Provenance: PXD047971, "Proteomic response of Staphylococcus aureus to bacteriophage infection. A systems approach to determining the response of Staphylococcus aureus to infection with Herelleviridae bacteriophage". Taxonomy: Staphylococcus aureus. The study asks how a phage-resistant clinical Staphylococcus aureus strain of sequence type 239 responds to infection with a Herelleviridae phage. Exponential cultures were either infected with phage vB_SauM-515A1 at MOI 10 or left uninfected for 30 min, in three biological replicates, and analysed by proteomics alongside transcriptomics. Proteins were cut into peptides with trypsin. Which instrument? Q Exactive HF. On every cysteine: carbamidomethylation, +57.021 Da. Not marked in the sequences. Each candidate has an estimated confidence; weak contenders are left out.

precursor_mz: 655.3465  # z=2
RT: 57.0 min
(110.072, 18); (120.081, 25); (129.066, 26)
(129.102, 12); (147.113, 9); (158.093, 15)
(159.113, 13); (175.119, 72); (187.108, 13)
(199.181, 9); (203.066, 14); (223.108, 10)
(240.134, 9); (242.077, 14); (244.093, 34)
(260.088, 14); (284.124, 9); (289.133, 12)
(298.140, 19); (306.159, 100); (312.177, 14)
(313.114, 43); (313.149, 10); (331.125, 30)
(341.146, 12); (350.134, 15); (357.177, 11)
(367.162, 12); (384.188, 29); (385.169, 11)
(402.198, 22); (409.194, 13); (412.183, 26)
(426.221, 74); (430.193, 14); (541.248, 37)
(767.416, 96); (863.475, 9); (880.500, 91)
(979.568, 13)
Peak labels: {"110.072": "imm(H)", "129.066": "b2", "158.093": "y1-NH3", "159.113": "internal SV-CO", "175.119": "y1", "187.108": "internal SV", "203.066": "internal DS", "242.077": "internal GDS-H2O", "244.093": "b3", "260.088": "internal GDS", "312.177": "y2", "313.114": "b4-H2O", "331.125": "b4", "402.198": "a5", "409.194": "y3-NH3", "412.183": "b5-H2O", "426.221": "y3", "430.193": "b5", "541.248": "y4", "767.416": "y6", "863.475": "y7-NH3", "880.500": "y7", "979.568": "y8"}
Peptide call: AGDSVILIDNHR
Reliability: confident, 99%
Next best: none close
Formula: C55H92N18O19 | Monoisotopic mass: 1308.6786 Da | Matched intensity: 69% | Cleavages seen: 9 of 11 | Protein match: Alanine racemase 1 (alr1, P63479) | Protein positions: 325-336 | Precursor neutral mass: 1308.678 Da